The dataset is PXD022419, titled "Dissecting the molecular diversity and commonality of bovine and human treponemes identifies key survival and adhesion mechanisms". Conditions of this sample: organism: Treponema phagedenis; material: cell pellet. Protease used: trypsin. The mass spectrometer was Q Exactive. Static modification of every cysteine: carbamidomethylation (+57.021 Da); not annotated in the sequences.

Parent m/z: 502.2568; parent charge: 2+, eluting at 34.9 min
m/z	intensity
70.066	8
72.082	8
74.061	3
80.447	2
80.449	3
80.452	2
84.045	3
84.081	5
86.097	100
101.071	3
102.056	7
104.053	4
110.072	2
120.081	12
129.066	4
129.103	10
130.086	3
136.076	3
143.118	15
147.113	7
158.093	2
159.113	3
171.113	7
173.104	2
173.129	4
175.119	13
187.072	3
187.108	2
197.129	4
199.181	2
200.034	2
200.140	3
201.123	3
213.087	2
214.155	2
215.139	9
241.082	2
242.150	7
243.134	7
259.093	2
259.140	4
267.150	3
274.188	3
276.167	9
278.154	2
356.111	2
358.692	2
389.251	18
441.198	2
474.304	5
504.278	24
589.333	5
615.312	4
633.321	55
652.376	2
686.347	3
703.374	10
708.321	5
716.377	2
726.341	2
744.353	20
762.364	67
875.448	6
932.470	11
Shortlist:
1. AGLEEDITR (very high)
Mods: none
Calculated monoisotopic mass: 1002.4982 Da
Mass error: +0.9 ppm
Cleavages seen: 8 of 8
Residues the ladder does not order: none
Marked peaks: 175.119: y1, 276.167: y2, 389.251: y3, 504.278: y4, 633.321: y5, 762.364: y6, 875.448: y7, 932.470: y8, 129.066: b2, 242.150: b3, 158.093: y1-NH3, 259.140: y2-NH3, 615.312: y5-H2O, 744.353: y6-H2O, 101.071: a2, 214.155: a3, 143.118: int. GL-CO, 171.113: int. GL, 197.129: int. IT-H2O, 215.139: int. IT, 241.082: int. EE-H2O, 243.134: int. LE, 259.093: int. EE, 74.061: imm T, 84.045: imm E-H2O, 86.097: imm L/I, 102.056: imm E